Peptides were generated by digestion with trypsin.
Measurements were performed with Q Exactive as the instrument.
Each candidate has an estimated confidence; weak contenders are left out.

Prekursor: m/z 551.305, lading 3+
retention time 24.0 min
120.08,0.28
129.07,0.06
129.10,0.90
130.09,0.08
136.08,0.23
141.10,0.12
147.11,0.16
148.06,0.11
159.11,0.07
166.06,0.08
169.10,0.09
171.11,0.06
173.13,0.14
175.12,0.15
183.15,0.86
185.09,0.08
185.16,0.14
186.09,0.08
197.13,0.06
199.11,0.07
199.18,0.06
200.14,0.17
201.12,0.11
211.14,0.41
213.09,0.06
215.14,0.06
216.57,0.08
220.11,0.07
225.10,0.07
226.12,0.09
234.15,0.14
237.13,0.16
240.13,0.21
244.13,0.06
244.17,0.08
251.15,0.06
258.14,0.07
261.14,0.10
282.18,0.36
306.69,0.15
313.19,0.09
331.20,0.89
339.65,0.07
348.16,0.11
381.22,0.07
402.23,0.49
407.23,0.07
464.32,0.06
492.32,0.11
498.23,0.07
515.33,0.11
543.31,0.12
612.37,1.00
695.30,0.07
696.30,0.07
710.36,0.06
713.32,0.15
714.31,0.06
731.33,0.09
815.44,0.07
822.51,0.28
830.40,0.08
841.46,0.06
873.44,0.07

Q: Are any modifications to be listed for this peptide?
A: No modifications to list.

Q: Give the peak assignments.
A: 147.11 y1 +K, 234.15 y2 +S, 331.20 y3 +P, 402.23 y4 +A, 612.37 y6 +PI, 306.69 y6++, 822.51 y8 +PI, 258.14 b2 +EK, 731.33 b7, 830.40 b8 +V, 129.10 y1-H2O, 130.09 y1-NH3, 313.19 y3-H2O, 240.13 b2-H2O, 498.23 b5-H2O, 713.32 b7-H2O, 714.31 b7-NH3, 282.18 int(PIA), 492.32 int(PIPIA)

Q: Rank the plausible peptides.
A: EKSNGQSVPIPIAPSK
Chance of being right: 99%

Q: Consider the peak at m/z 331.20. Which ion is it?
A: Peak at m/z 331.20, assigned y3: the last 3 residues (PSK), charge 1+.

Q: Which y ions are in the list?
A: y1, y2, y3, y4, y6 and y8.